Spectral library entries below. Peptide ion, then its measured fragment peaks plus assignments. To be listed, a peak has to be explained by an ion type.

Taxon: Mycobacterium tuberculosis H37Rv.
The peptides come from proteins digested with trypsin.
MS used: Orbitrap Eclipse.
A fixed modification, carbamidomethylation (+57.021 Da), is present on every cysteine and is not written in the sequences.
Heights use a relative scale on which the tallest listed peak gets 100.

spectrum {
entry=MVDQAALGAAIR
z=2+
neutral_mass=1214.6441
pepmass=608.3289
M/Z | height (%) | Ion
175.119 | 15.3 | y1
200.104 | 2.9 | int. QA
203.121 | 79.1 | a2
231.117 | 22.0 | b2
244.093 | 15.3 | int. DQ
288.204 | 4.0 | y2
313.187 | 3.5 | int. AALG
315.131 | 12.6 | int. DQA
343.162 | 4.2 | int. VDQ
346.144 | 14.6 | b3
359.242 | 7.4 | y3
386.170 | 9.1 | int. DQAA
414.200 | 3.0 | int. VDQA
430.278 | 5.9 | y4
457.176 | 3.5 | b4-17
474.200 | 4.4 | b4
487.300 | 56.5 | y5
545.239 | 7.2 | b5
600.383 | 45.0 | y6
671.421 | 68.5 | y7
742.457 | 61.8 | y8
853.484 | 8.1 | y9-17
870.514 | 29.1 | y9
968.508 | 12.3 | y10-17
985.540 | 100.0 | y10
}
Certainty: 99%

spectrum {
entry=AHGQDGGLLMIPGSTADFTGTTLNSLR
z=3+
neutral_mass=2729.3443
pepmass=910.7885
M/Z | height (%) | Ion
120.081 | 11.0 | imm F
127.087 | 10.0 | int. PG-28
155.081 | 8.1 | int. PG
175.118 | 16.4 | y1
242.114 | 10.8 | int. PGS
425.216 | 8.1 | b9^2
489.283 | 15.3 | y4
490.733 | 12.7 | b10^2
529.228 | 33.6 | int. PGSTAD
623.254 | 12.6 | b7
703.418 | 13.3 | y6
736.340 | 43.6 | b8
804.444 | 14.5 | y7
810.413 | 9.2 | y16-18^2
819.411 | 59.7 | y16^2
849.421 | 70.6 | b9
861.477 | 50.9 | y8
962.526 | 50.5 | y9
980.461 | 84.1 | b10
1093.545 | 100.0 | b11
1109.591 | 34.5 | y10
1224.615 | 41.5 | y11
1295.667 | 23.3 | y12
1637.817 | 19.9 | y16
}
Certainty: 99%

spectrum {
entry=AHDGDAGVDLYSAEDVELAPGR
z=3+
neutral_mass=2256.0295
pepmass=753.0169
M/Z | height (%) | Ion
136.076 | 54.1 | imm Y
175.120 | 24.1 | y1
245.077 | 18.2 | int. ED
312.168 | 14.6 | y3-17
329.193 | 98.3 | y3
400.231 | 68.6 | y4
403.144 | 22.9 | int. SAED
513.315 | 58.1 | y5
624.238 | 14.8 | b7
642.358 | 70.8 | y6
723.301 | 22.0 | b8
741.433 | 34.1 | y7
838.335 | 100.0 | b9
856.452 | 53.3 | y8
951.420 | 52.4 | b10
985.493 | 48.3 | y9
1056.545 | 27.4 | y10
1114.479 | 44.9 | b11
1143.562 | 51.3 | y11
1306.633 | 15.2 | y12
}
Certainty: 99%